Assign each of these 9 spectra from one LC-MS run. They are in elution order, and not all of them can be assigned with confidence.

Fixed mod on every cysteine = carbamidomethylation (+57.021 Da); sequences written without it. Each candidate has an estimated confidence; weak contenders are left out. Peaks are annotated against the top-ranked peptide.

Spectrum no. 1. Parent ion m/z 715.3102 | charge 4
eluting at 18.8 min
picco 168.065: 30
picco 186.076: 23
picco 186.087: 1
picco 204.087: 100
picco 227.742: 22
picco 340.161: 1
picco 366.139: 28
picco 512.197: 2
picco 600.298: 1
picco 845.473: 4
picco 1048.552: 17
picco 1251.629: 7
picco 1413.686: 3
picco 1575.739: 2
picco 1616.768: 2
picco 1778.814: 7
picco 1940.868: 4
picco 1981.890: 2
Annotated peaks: [(186.087, "b2"), (600.298, "b6"), (340.161, "b4-H2O"), (168.065, "ox HexNAc-2H2O"), (186.076, "ox HexNAc-H2O"), (204.087, "ox HexNAc"), (366.139, "ox HexHexNAc"), (512.197, "ox HexHexNAcFuc"), (845.473, "Y0"), (1048.552, "Y1"), (1251.629, "Y2"), (1413.686, "Y3"), (1575.739, "Y4")]
Plausible peptides:
1. AN[Glycan:HexNAc6Hex4Fuc1]ATIEVK (good)
Calculated mass: 2857.2109 Da
Cleavages seen: 2 of 7
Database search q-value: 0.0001

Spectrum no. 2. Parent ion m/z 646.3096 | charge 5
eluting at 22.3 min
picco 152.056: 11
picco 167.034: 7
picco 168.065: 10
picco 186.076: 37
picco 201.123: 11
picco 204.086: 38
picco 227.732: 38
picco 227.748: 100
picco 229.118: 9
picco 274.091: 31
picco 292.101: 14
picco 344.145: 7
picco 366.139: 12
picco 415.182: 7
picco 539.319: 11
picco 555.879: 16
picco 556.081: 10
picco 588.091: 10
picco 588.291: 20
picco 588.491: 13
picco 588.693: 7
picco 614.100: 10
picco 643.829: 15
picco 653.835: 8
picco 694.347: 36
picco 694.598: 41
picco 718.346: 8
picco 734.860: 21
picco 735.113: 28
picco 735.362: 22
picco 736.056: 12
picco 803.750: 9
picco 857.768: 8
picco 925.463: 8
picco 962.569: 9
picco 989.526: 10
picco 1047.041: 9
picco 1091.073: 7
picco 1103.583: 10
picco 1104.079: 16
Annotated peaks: no ion series assigned
Plausible peptides: no peptide assigned

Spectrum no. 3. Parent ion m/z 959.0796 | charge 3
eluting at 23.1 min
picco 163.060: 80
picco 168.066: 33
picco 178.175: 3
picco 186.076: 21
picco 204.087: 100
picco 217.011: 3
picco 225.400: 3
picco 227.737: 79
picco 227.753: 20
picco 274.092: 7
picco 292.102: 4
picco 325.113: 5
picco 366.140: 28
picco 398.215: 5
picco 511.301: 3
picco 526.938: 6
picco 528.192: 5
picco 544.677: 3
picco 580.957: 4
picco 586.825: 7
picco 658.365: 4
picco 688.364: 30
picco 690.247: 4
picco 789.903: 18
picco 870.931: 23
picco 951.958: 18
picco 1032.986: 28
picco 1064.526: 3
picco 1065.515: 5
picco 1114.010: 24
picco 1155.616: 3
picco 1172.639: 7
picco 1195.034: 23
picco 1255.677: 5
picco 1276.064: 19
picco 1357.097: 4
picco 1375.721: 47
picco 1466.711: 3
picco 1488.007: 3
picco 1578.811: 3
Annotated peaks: [(398.215, "y3"), (511.301, "y4"), (658.365, "y5"), (168.066, "ox HexNAc-2H2O"), (186.076, "ox HexNAc-H2O"), (204.087, "ox HexNAc"), (366.140, "ox HexHexNAc"), (526.938, "Y2+++"), (528.192, "ox Hex2HexNAc"), (580.957, "Y3+++"), (586.825, "Y0++"), (688.364, "Y1++"), (789.903, "Y2++"), (870.931, "Y3++"), (951.958, "Y4++"), (1032.986, "Y5++"), (1172.639, "Y0"), (1375.721, "Y1"), (1578.811, "Y2")]
Plausible peptides:
1. LVNSTFLHNK carrying about 1703 Da of N-glycan of unsettled composition (good)

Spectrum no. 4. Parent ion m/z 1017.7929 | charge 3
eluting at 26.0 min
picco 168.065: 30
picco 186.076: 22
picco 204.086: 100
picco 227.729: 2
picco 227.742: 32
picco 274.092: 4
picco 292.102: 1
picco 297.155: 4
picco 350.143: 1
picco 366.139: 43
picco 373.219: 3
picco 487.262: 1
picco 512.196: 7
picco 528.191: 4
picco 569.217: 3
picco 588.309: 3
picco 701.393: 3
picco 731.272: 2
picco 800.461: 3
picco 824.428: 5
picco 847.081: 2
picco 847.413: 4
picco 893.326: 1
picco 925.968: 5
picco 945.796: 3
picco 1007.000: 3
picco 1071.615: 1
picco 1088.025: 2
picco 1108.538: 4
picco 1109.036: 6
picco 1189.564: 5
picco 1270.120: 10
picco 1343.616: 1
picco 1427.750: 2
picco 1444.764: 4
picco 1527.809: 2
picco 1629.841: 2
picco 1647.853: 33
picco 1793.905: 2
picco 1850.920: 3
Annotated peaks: [(373.219, "y3"), (487.262, "y4"), (588.309, "y5"), (701.393, "y6"), (800.461, "y7"), (1071.615, "y10"), (168.065, "ox HexNAc-2H2O"), (186.076, "ox HexNAc-H2O"), (204.086, "ox HexNAc"), (366.139, "ox HexHexNAc"), (512.196, "ox HexHexNAcFuc"), (528.191, "ox Hex2HexNAc"), (824.428, "Y1++"), (925.968, "Y2++"), (1007.000, "Y3++"), (1088.025, "Y4++"), (1444.764, "Y0"), (1647.853, "Y1"), (1793.905, "Y1+Fuc"), (1850.920, "Y2")]
Plausible peptides:
1. ANSTGTLVITNPTR plus an N-glycan near 1607 Da; its composition is open (good)

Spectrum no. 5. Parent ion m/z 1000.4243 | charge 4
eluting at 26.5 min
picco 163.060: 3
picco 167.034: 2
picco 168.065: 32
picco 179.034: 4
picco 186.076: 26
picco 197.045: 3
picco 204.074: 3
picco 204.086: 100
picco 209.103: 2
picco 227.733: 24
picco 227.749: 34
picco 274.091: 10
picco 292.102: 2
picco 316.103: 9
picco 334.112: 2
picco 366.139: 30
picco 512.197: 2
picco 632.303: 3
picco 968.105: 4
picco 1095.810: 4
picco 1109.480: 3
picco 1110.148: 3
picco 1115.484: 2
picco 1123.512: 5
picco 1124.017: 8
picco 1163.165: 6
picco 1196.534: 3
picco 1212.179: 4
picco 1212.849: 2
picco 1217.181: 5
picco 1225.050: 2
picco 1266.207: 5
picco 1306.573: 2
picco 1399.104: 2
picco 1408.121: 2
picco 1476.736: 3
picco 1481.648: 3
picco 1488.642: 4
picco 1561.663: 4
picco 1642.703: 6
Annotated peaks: no ion series assigned
Plausible peptides: none found

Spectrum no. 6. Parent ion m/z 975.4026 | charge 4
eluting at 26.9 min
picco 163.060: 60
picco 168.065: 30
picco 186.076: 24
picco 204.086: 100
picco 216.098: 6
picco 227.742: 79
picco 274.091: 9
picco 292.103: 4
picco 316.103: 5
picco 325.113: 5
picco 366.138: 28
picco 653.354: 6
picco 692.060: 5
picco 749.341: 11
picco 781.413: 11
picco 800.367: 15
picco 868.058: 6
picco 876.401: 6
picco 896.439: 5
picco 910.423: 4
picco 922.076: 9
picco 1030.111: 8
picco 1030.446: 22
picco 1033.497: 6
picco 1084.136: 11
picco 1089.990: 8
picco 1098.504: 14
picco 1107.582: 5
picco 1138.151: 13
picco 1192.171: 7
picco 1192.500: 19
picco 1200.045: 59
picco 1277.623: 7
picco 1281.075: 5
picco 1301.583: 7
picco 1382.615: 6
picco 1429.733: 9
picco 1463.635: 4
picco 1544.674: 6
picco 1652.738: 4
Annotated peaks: [(653.354, "y5"), (781.413, "y6"), (896.439, "y7"), (1033.497, "y8"), (1277.623, "y10"), (1652.738, "y13"), (216.098, "b2"), (168.065, "ox HexNAc-2H2O"), (186.076, "ox HexNAc-H2O"), (204.086, "ox HexNAc"), (366.138, "ox HexHexNAc"), (800.367, "Y1+++"), (868.058, "Y2+++"), (922.076, "Y3+++"), (1030.111, "Y5+++"), (1098.504, "Y0++"), (1200.045, "Y1++"), (1301.583, "Y2++"), (1382.615, "Y3++"), (1463.635, "Y4++"), (1544.674, "Y5++"), (1030.446, "Y5+++ iso1")]
Plausible peptides:
1. SQTNLTNCPFHDQPHLMR plus an N-glycan near 1703 Da; its composition is open (good)

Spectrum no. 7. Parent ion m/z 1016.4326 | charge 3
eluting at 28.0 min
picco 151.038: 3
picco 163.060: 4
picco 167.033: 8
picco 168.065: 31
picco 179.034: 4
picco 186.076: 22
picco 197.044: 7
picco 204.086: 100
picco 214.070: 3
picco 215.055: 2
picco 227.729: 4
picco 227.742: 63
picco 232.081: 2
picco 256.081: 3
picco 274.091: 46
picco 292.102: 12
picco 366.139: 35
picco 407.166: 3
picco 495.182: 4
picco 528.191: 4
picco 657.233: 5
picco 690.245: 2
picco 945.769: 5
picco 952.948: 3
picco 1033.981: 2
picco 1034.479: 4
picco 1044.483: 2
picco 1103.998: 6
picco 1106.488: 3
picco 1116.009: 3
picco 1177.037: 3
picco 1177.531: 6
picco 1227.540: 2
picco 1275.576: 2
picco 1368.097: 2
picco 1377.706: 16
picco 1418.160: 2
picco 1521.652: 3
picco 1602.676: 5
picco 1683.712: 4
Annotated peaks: no ion series assigned
Plausible peptides: no confident match

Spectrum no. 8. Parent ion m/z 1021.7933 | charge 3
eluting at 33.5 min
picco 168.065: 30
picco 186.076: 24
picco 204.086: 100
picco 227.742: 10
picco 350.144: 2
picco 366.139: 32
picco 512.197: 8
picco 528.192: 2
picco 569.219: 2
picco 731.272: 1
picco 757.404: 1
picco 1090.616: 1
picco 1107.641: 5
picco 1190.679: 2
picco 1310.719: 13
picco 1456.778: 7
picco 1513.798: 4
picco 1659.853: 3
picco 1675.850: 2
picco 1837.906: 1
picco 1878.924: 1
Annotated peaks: no ion series assigned
Plausible peptides: no peptide assigned

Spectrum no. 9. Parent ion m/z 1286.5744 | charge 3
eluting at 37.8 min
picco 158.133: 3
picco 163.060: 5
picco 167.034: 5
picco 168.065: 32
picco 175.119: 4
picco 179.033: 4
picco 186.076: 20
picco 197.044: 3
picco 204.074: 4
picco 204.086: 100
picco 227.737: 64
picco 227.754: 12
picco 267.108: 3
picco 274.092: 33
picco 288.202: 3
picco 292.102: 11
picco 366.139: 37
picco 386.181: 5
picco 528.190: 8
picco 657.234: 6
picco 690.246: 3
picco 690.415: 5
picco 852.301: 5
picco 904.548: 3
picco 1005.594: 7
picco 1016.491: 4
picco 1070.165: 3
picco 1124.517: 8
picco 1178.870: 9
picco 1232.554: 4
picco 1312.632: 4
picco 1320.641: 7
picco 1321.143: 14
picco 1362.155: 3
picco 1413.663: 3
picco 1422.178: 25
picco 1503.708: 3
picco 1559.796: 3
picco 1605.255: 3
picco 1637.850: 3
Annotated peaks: [(175.119, "y1"), (288.202, "y2"), (690.415, "y6"), (904.548, "y8"), (1005.594, "y9"), (1637.850, "y15"), (386.181, "b3"), (168.065, "ox HexNAc-2H2O"), (186.076, "ox HexNAc-H2O"), (204.086, "ox HexNAc"), (366.139, "ox HexHexNAc"), (528.190, "ox Hex2HexNAc"), (1070.165, "Y3+++"), (1320.641, "Y0++"), (1422.178, "Y1++"), (267.108, "int(HE)"), (1321.143, "Y0++ iso1")]
Plausible peptides:
1. TFHETLNCCGSNTLTTLTTTVLR plus an N-glycan near 1216 Da; its composition is open, taking the precursor as the M+1 isotope peak (good)

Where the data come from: Proteins were proteolysed with trypsin. The fragments were produced by HCD.